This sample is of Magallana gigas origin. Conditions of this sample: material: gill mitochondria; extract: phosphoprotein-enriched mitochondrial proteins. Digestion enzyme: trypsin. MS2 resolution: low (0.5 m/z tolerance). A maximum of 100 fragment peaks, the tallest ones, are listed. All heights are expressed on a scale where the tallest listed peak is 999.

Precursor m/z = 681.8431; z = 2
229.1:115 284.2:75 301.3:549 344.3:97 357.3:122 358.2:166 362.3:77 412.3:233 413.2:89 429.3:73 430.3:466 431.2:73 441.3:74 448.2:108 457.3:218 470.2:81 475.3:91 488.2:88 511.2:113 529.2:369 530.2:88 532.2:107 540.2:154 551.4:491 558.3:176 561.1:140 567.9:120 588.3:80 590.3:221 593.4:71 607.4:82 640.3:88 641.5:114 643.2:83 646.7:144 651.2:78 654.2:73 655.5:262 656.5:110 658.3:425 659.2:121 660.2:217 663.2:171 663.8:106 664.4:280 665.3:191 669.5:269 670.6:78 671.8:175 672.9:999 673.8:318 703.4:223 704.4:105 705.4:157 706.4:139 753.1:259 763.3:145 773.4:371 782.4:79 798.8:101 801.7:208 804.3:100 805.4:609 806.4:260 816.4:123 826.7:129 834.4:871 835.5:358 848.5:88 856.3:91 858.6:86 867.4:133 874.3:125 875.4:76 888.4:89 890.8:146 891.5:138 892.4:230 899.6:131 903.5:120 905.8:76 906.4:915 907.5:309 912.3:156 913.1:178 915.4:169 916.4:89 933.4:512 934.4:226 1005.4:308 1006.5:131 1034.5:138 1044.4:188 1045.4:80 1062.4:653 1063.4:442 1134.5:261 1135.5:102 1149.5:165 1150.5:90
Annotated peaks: 301.3: y3, 430.3: y4, 529.2: y5, 658.3: y6, 805.4: y7, 906.4: y8, 1005.4: y9, 1134.5: y10, 567.9: y10^2+, 229.1: b2, 358.2: b3, 457.3: b4, 558.3: b5, 705.4: b6, 834.4: b7, 933.4: b8, 1062.4: b9, 284.2: y3-NH3, 511.2: y5-H2O, 640.3: y6-H2O, 888.4: y8-H2O, 540.2: b5-H2O, 816.4: b7-H2O, 915.4: b8-H2O, 1044.4: b9-H2O, 429.3: a4, 672.9: parent-H2O^2+, 431.2: y4 13C, 659.2: y6 13C, 806.4: y7 13C, 835.5: b7 13C, 907.5: y8 13C, 916.4: b8-H2O 13C, 934.4: b8 13C, 1006.5: y9 13C, 1045.4: b9-H2O 13C, 1063.4: b9 13C, 1135.5: y10 13C
Best candidate: LDEVTFEVEPGK
Reliability: 99%
Other possibilities: nothing close
Mass error: +0.1 ppm; Bonds covered: 8 of 11; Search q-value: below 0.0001; Observed mass: 1361.672 Da; Residues the ladder does not order: L1-D2, P10-K12